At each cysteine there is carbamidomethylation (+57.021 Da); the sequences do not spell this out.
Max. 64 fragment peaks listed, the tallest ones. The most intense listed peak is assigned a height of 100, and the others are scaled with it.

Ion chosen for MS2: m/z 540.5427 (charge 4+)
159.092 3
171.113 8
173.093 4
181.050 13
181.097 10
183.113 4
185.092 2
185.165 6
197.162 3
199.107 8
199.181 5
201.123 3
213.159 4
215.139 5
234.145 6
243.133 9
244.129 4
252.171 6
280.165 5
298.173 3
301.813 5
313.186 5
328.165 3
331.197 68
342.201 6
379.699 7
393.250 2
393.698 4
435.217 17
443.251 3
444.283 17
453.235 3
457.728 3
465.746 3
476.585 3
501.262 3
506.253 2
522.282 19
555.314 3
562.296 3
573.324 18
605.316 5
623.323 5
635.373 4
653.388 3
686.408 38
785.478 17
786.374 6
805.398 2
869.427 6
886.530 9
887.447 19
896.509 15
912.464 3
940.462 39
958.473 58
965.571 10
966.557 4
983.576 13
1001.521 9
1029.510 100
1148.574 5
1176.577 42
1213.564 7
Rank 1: HRIDTYTAAFPTVLEIPSK, probability 0.99
Modifications: none; Formula: C99H155N25O29; Share of listed intensity explained: 84%; Bonds covered: 14 of 18; Taxon: Sordaria macrospora; Observed mass: 2158.142 Da
Assignments: 171.11 is internal-PT-28, 173.09 is internal-TA, 181.10 is internal-PT-18, 183.11 is internal-TV-18, 185.09 is internal-PS, 185.17 is internal-VL-28, 199.11 is internal-PT, 201.12 is internal-TV, 213.16 is internal-VL, 215.14 is internal-LE-28, 234.15 is y(2), 243.13 is internal-LE, 244.13 is internal-TAA, 313.19 is y(3)-18, 331.20 is y(3), 342.20 is internal-VLE, 393.70 is b(6)^2+, 435.22 is b(7)-18^2+, 443.25 is internal-TVLE, 444.28 is y(4), 506.25 is b(9)-18^2+, 522.28 is b(4), 555.31 is y(5)-18, 573.32 is y(5), 605.32 is b(5)-18, 623.32 is b(5), 653.39 is internal-PTVLEI, 686.41 is y(6), 785.48 is y(7), 869.43 is b(7)-18, 886.53 is y(8), 887.45 is b(7), 940.46 is b(8)-18, 958.47 is b(8), 965.57 is y(9)-18, 966.56 is y(9)-17, 983.58 is y(9), 1001.52 is a(9), 1029.51 is b(9), 1176.58 is b(10)

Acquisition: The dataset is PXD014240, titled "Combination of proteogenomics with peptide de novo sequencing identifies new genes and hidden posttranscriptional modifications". Species: Sordaria macrospora. Experimental condition: strain: R19027 (wild type); genotype: wild type; genome: PRJNA391581; material: mycelium; time: 7 days; medium: BMM liquid medium; method: trypsin digestion, pH 8. The proteins were cleaved with trypsin.